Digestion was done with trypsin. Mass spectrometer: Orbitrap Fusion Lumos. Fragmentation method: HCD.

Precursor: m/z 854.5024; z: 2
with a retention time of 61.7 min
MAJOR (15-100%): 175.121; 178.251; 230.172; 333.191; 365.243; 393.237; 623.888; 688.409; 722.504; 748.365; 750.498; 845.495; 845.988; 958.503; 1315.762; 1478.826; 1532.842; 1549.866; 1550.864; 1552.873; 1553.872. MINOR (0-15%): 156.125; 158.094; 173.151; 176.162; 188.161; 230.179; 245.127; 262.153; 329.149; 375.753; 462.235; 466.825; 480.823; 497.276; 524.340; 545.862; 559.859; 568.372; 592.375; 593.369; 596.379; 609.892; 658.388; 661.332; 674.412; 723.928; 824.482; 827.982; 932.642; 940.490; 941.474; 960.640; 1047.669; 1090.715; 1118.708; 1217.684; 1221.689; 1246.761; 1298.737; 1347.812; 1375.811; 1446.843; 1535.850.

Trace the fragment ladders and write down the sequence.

The precursor has m/z 854.5024 and charge 2+, which gives a neutral mass of 1706.990 Da.

Here is the y series, read from the C-terminus and starting from water plus a proton (19.018):
y1 175.121: +156.103 = R
y2 262.153: +87.032 = S
y3 333.191: +71.038 = A
y4 462.235: +129.044 = E
y6 661.332: +199.097 = a gap that fits A + Q (order open)
y7 748.365: +87.033 = S
y9 958.503: +210.138 = a gap that fits L/I + P (order open)
y10 1315.762: +357.259 = K(+229.16)
What is left from the last y ion to MH+: 392.24 = Y with the terminal +229.16

Reading from the N-terminal end, the b series starts at a proton (1.007):
b1 393.237: +392.230 = Y with the terminal +229.16
b2 750.498: +357.261 = K(+229.16)
b4 960.640: +210.142 = a gap that fits L/I + P (order open)
b5 1047.669: +87.029 = S
b6 1118.708: +71.039 = A
b7 1246.761: +128.053 = Q
b8 1375.811: +129.050 = E
b9 1446.843: +71.032 = A
Delta (MH+ - H2O - last b): 243.14 = a gap that fits R + S (order open)

The steps fix (tmt)-YK(tmt)<gap 210.142>SAQEASR, where a mass stands for residues that they leave open.

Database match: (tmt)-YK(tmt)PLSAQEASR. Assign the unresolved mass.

- PL: calculated 210.137, observed 210.142
Calculated mass 1706.972 Da; observed 1706.990 Da.

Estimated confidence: 99%
Explained peaks:
- 158.094: y1-NH3
- 175.121: y1
- 230.172: tag ion
- 245.127: y2-NH3
- 262.153: y2
- 329.149: internal AQE
- 333.191: y3
- 365.243: a1
- 393.237: b1
- 462.235: y4
- 497.276: internal PLSAQ
- 524.340: b5^2
- 559.859: b6^2
- 623.888: b7^2
- 658.388: y10^2
- 661.332: y6
- 688.409: b8^2
- 722.504: a2
- 723.928: b9^2
- 748.365: y7
- 750.498: b2
- 845.495: parent-H2O^2
- 845.988: parent-NH3^2
- 932.642: a4
- 940.490: y9-H2O
- 941.474: y9-NH3
- 958.503: y9
- 960.640: b4
- 1047.669: b5
- 1090.715: a6
- 1118.708: b6
- 1246.761: b7
- 1298.737: y10-NH3
- 1315.762: y10
- 1347.812: a8
- 1375.811: b8
- 1446.843: b9